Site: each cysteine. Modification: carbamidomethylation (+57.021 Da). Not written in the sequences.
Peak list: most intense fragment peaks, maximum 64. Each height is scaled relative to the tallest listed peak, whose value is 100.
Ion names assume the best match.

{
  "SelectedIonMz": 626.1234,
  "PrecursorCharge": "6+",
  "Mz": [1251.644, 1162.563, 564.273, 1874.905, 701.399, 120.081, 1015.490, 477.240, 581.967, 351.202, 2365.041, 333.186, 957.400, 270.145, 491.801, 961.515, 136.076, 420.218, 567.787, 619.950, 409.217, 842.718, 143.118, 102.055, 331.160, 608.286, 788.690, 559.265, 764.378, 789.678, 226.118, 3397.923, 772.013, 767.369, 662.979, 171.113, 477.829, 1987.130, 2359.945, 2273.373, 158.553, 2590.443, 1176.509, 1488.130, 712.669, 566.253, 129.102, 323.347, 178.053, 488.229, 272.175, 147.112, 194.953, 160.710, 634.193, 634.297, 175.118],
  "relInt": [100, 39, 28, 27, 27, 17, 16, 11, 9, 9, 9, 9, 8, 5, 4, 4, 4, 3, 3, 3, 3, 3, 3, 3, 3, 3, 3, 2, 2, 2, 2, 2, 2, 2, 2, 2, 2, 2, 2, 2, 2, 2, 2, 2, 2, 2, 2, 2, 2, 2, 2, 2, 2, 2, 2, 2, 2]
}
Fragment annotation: 175.12 (y1), 333.19 (y3), 420.22 (y4), 477.24 (y5), 564.27 (y6), 764.38 (y8), 788.69 (y21+++), 1015.49 (b8), 1162.56 (b9), 662.98 (b16+++), 102.06 (imm. E), 120.08 (imm. F)
Top hit: KEKEEEELFPESERPEMLSEQEHM(+15.99)SISGSSAR
Estimated confidence: uncertain, 50%
Close rivals: KEKEEEELFPESERPEM(+15.99)LSEQEHMSISGSSAR (outside chance, 35%)
Source protein: Poly(U)-binding-splicing factor PUF60 (PUF60, Q9UHX1)
Protein's organism: Homo sapiens
Precursor neutral mass: 3750.697 Da

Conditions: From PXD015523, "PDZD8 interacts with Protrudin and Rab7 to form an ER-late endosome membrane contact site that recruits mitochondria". Sampled organism(s): Homo sapiens. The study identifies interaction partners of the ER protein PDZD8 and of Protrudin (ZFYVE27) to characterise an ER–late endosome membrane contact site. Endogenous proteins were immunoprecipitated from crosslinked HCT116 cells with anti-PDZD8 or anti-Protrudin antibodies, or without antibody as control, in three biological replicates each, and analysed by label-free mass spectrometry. For digestion, trypsin was used. Spectra were acquired on Q Exactive Plus. Fragment m/z values are singly charged equivalents where a charge could be assigned, and as recorded otherwise.